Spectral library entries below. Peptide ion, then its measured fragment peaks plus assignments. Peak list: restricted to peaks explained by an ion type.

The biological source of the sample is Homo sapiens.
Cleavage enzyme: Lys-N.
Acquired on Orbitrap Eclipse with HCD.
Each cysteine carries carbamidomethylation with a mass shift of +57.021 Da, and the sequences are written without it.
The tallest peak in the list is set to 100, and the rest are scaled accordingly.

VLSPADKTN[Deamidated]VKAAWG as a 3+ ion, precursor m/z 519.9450
productMz = 159.091 intensity = 26 ann = immonium W
productMz = 185.164 intensity = 100 ann = a(2)
productMz = 213.160 intensity = 38 ann = b(2)
productMz = 262.118 intensity = 25 ann = y(2)
productMz = 488.263 intensity = 14 ann = y(9)^2
productMz = 532.287 intensity = 13 ann = y(5)
productMz = 581.299 intensity = 18 ann = y(11)^2
productMz = 629.820 intensity = 51 ann = y(12)^2
productMz = 673.347 intensity = 31 ann = y(13)^2
productMz = 1090.557 intensity = 11 ann = y(10)
Certainty: fairly confident